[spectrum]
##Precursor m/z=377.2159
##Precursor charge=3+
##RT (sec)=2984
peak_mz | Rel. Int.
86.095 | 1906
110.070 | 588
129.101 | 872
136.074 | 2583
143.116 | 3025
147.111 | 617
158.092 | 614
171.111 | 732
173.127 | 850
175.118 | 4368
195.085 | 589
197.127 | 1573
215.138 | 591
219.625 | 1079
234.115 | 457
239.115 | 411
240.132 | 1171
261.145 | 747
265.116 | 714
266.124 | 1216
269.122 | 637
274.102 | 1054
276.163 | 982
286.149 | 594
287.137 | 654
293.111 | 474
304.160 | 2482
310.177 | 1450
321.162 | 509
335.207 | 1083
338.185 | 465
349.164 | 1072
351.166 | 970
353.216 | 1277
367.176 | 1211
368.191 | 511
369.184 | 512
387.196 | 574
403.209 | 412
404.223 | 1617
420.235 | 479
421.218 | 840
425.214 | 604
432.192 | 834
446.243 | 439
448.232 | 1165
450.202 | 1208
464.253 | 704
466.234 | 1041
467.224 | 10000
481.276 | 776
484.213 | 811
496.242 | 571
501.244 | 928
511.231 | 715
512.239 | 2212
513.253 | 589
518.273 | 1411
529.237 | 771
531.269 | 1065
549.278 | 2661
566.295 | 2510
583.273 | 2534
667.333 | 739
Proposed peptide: EKIQLNQTR
Estimated confidence: very high, 98%
Not ruled out: none found
Molecular formula: C47H84N16O16
Calculated mass: 1128.6251 Da
Error: +0.7 ppm
Matched intensity: 20%
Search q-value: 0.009
Observed mass: 1128.626 Da
Order not shown by the fragments: E1-L5
Assigned peaks:
immonium L/I 86.095
y1-NH3 158.092
y1 175.118
b2-H2O 240.132
y2 276.163
b3-H2O 353.216
y3-NH3 387.196
y3 404.223
b4-H2O 481.276
y4-NH3 501.244
y4 518.273

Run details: The sample: organism: Saccharomyces cerevisiae. Digest: trypsin. The spectra were recorded with HCD fragmentation.